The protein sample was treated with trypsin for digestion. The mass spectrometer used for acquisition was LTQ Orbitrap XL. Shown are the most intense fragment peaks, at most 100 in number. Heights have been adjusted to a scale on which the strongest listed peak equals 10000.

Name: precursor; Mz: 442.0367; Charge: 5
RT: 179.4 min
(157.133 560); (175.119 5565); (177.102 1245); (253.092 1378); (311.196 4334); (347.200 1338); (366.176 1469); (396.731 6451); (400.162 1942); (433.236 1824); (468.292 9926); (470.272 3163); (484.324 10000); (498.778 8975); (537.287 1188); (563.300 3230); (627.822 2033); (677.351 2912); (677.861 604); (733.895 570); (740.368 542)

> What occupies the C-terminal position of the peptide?
Arginine (R)

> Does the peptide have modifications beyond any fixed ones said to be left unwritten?
No modifications to list.

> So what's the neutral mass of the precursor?
2205.147 Da, the result of (m/z minus 1.00728) times 5.

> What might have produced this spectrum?
#1 LGGFLDHIVEEGFVRPQHR: firm, 99%

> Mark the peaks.
- y1, 175.119
- y4, 537.287
- y5^2, 347.200
- y6^2, 396.731
- y7^2, 470.272
- y8^2, 498.778
- y9^2, 563.300
- y10^2, 627.822
- y11^2, 677.351
- y12^2, 733.895
- b7, 740.368
- internal DH, 253.092
- internal LDH, 366.176

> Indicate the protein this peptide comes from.
Cytokinin riboside 5'-monophosphate phosphoribohydrolase (PP_4871, Q88DF4), residues 144 to 162.

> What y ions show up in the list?
y1, y4, y5, y6, y7, y8, y9, y10, y11 and y12.